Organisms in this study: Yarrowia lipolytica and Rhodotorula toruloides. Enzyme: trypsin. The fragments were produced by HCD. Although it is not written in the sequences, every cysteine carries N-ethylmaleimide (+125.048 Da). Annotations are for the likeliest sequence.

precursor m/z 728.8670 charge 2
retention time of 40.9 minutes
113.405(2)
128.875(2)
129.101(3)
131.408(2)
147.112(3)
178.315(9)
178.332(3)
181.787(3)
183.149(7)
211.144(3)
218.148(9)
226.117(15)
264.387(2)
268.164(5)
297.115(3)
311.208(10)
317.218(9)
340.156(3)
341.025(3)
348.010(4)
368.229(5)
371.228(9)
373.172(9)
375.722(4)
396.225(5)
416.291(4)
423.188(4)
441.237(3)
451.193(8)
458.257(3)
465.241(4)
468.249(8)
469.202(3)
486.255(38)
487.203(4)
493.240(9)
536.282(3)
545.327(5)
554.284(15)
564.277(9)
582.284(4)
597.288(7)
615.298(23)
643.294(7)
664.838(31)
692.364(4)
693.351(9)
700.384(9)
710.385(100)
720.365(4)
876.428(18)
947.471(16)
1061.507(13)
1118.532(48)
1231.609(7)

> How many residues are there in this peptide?
Residue count: 15.

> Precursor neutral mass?
The calculation (m/z − 1.00728) × 2 returns 1455.719 Da.

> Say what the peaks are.
147.112: y1 +K
218.148: y2 +A
317.218: y3 +V
416.291: y4 +V
545.327: y5 +E
876.428: y8 +SED
947.471: y9 +A
1061.507: y10 +N
1118.532: y11 +G
1231.609: y12 +L
664.838: y13^2 +P
693.351: y14^2 +G
226.117: b3 +AGP
396.225: b5 +LG
129.101: y1-18
465.241: y9-18^2
493.240: b6-17
564.277: b7-17
368.229: a5
720.365: precursor-17^2
268.164: internal-GPL

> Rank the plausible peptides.
1. AGPLGNASEDEVVAK, very strong, 99%

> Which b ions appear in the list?
b3 and b5.

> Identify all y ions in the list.
y1, y2, y3, y4, y5, y8, y9, y10, y11, y12, y13 and y14.

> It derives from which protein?
RHTO0S28e01640g1_1 (RHTO0S_28e01640g, A0A061BRF9, Rhodotorula toruloides), residues 344 to 358; the same sequence is also encoded elsewhere (other genes: 1).